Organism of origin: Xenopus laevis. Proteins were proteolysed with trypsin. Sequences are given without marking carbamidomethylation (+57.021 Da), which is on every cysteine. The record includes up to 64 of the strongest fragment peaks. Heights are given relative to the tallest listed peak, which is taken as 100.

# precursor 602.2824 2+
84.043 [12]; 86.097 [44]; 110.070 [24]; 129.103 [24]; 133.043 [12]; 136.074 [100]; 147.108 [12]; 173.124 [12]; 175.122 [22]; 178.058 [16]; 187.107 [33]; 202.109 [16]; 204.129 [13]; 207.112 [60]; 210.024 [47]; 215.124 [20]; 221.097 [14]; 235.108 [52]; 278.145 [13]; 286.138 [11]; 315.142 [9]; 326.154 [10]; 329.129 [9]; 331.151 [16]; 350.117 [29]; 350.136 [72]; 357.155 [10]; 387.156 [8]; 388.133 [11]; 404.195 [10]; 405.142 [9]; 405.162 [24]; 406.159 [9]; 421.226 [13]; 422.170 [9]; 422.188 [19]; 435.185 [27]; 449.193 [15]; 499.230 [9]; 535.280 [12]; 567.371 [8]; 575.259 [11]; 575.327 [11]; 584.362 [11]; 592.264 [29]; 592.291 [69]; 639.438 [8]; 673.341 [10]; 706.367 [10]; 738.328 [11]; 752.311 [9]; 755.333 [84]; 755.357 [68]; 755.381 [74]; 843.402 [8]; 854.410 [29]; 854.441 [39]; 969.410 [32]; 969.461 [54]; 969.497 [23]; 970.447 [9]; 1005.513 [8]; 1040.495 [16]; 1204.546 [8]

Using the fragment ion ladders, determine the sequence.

The precursor's neutral mass is 1202.550 Da, given m/z 602.2824 and charge 2+.

y series, reading in from the C-terminus, initial value water plus a proton (19.018):
y1 175.122: +156.104 = R
y3 422.188: +247.066 = perhaps C(+57.02) + S (order unknown)
y4 535.280: +113.092 = L/I
y5 592.291: +57.011 = G
y6 755.357: +163.066 = Y
y7 854.410: +99.053 = V
The last y ion falls 349.15 short of MH+, which corresponds to perhaps W + Y (order unknown)

b series, N-terminal residue first, counted from a proton (1.007):
b2 235.108: +234.101 = perhaps A + Y, or F + S, or H + P (order unknown)
b3 350.136: +115.028 = D
b4 449.193: +99.057 = V

That gives <gap 234.101>DVYGL<gap 247.066>R; these steps do not settle the rest. Read L as L or I.

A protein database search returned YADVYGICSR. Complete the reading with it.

The gap of 234.101 is YA, calculated 234.100.
The gap of 247.066 is C[Carbamidomethyl]S, calculated 247.063.
Total: 1202.539 Da calculated, 1202.550 Da from the precursor.

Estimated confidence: 0.99
What each peak is: 86.097 is imm(L/I), 133.043 is imm(C(cam)), 136.074 is imm(Y), 175.122 is y1, 207.112 is a2, 221.097 is int. YG, 235.108 is b2, 286.138 is int. ADV, 331.151 is int. GIC, 350.136 is b3, 405.162 is y3-17, 406.159 is y3-17 iso1, 422.188 is y3, 435.185 is int. DVYG, 449.193 is b4, 535.280 is y4, 575.259 is y5-17, 592.291 is y5, 738.328 is y6-17, 755.357 is y6, 854.410 is y7, 969.461 is y8, 1040.495 is y9